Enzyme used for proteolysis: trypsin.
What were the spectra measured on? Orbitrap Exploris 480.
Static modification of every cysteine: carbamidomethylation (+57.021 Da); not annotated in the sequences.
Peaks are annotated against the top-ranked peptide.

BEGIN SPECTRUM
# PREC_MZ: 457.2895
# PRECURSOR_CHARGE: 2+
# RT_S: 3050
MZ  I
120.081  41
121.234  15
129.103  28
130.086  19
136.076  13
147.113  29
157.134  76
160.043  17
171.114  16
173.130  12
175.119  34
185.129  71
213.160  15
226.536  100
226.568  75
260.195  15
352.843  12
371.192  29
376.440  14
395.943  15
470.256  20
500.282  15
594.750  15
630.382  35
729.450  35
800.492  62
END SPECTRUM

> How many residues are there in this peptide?
8 residues.

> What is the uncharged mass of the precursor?
Taking the proton mass 1.00728 off the m/z and then multiplying by 2 gives 912.564 Da.

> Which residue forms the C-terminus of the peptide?
Lysine [K].

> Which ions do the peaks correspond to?
y1-H2O 129.10 | y1-NH3 130.09 | y1 147.11 | a2 157.13 | internal AV 171.11 | b2 185.13 | internal VL 213.16 | y2 260.20 | internal LQE 371.19 | y5 630.38 | y6 729.45 | y7 800.49

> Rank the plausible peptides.
#1 IAVLQELK | 99%

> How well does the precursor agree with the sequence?
Since the calculated m/z is 457.2895, the error works out to 0.0 ppm.

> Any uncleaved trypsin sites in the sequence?
None present.

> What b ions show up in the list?
b2.